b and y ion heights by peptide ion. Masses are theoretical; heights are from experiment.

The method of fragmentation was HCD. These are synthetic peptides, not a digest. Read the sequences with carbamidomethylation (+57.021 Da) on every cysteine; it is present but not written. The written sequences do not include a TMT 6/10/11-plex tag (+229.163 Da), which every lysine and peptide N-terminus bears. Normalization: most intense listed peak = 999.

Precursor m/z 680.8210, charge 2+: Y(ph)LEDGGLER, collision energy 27
175.1190 / 440 (y1)
304.1616 / 60 (y2)
473.1999 / 50 (b1)
474.2671 / 40 (y4)
531.2885 / 999 (y5)
646.3155 / 100 (y6)
715.3265 / 100 (b3)
830.3535 / 769 (b4)
887.3749 / 40 (b5)
944.3964 / 70 (b6)
1057.4805 / 70 (b7)
1186.5231 / 130 (b8)

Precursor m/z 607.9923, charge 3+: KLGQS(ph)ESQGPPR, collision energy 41
175.1190 / 999 (y1)
272.1717 / 210 (y2)
294.2177 / 450 (b1²⁺)
350.7597 / 110 (b2²⁺)
369.2245 / 230 (y3)
379.2704 / 110 (b3²⁺)
426.2459 / 300 (y4)
443.2997 / 200 (b4²⁺)
554.3045 / 90 (y5)
587.4281 / 90 (b1)
641.3365 / 270 (y6)
770.3792 / 100 (y7)

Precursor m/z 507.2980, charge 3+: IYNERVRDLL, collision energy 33
132.1019 / 866 (y1)
245.1860 / 200 (y2)
343.2543 / 732 (b1)
386.2454 / 999 (y6²⁺)
450.7667 / 133 (y7²⁺)
453.2558 / 533 (b5²⁺)
502.7899 / 133 (b6²⁺)
506.3176 / 732 (b2)
516.3140 / 266 (y4)
589.3198 / 400 (y9²⁺)
615.3824 / 666 (y5)
620.3605 / 533 (b3)
638.3540 / 67 (b8²⁺)
749.4031 / 400 (b4)

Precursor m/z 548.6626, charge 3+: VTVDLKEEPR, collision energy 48
175.1190 / 490 (y1)
272.1717 / 999 (y2)
329.2386 / 210 (b1)
401.2143 / 50 (y3)
430.2863 / 180 (b2)
500.8031 / 50 (y6²⁺)
529.3547 / 60 (b3)
530.2569 / 30 (y4)
557.8654 / 60 (b6²⁺)
622.3867 / 20 (b7²⁺)
644.3817 / 300 (b4)
658.3746 / 10 (y9²⁺)
757.4657 / 40 (b5)
887.5148 / 10 (y5)
1000.5989 / 10 (y6)

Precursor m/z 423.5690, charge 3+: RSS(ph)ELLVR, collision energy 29
175.1190 / 999 (y1)
193.6393 / 180 (b1²⁺)
194.1394 / 70 (y3²⁺)
237.1553 / 160 (b2²⁺)
250.6814 / 30 (y4²⁺)
274.1874 / 370 (y2)
320.6545 / 250 (b3²⁺)
385.1758 / 230 (b4²⁺)
387.2714 / 979 (y3)
441.7178 / 599 (b5²⁺)
442.2179 / 160 (y7²⁺)
498.2599 / 490 (b6²⁺)
500.3555 / 619 (y4)
547.7941 / 160 (b7²⁺)
629.3981 / 410 (y5)

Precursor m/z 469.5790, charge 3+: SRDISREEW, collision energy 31
205.0972 / 170 (y1)
237.1553 / 40 (b2²⁺)
294.6688 / 999 (b3²⁺)
351.2108 / 30 (b4²⁺)
394.7268 / 30 (b5²⁺)
588.3303 / 60 (b3)
601.8200 / 50 (b8²⁺)
619.2834 / 40 (y4)
706.3155 / 320 (y5)
819.3995 / 599 (y6)
934.4265 / 40 (y7)

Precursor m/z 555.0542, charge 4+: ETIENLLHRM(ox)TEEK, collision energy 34
359.2128 / 70 (b1)
376.2757 / 250 (y1)
392.5395 / 150 (y7³⁺)
430.2342 / 130 (y8³⁺)
445.9243 / 30 (b9³⁺)
460.2605 / 420 (b2)
467.9289 / 50 (y9³⁺)
494.9361 / 30 (b10³⁺)
505.3183 / 210 (y2)
505.9432 / 100 (y10³⁺)
519.7762 / 180 (y6²⁺)
528.6186 / 20 (b11³⁺)
548.9574 / 70 (y11³⁺)
571.6328 / 60 (b12³⁺)
573.3445 / 529 (b3)
588.3057 / 999 (y7²⁺)
590.3322 / 50 (b8²⁺)
614.6470 / 30 (b13³⁺)
634.3609 / 70 (y3)
644.8477 / 609 (y8²⁺)
668.3828 / 30 (b9²⁺)
701.3897 / 140 (y9²⁺)
702.3871 / 390 (b4)
735.4086 / 30 (y4)
758.4112 / 130 (y10²⁺)
816.4301 / 500 (b5)
822.9325 / 50 (y11²⁺)
929.5141 / 150 (b6)
1042.5981 / 30 (b7)

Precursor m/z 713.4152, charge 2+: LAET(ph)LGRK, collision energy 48
343.2543 / 759 (b1)
351.7448 / 40 (y4²⁺)
376.2757 / 999 (y1)
414.2914 / 380 (b2)
532.3768 / 40 (y2)
543.3340 / 280 (b3)
589.3983 / 50 (y3)
702.4824 / 100 (y4)

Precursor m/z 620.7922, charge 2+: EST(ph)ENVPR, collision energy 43
175.1190 / 629 (y1)
272.1717 / 999 (y2)
359.2128 / 589 (b1)
371.2401 / 180 (y3)
446.2448 / 140 (b2)
485.2831 / 470 (y4)
614.3256 / 190 (y5)
870.3444 / 50 (b5)

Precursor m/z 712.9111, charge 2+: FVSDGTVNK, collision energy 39
376.2757 / 370 (y1)
377.2386 / 999 (b1)
476.3070 / 360 (b2)
490.3187 / 380 (y2)
563.3391 / 110 (b3)
589.3871 / 140 (y3)
678.3660 / 460 (b4)
690.4348 / 50 (y4)
735.3875 / 80 (b5)
747.4562 / 380 (y5)
836.4351 / 150 (b6)
862.4832 / 60 (y6)
935.5035 / 70 (b7)
949.5152 / 160 (y7)
1048.5836 / 100 (y8)
1049.5465 / 80 (b8)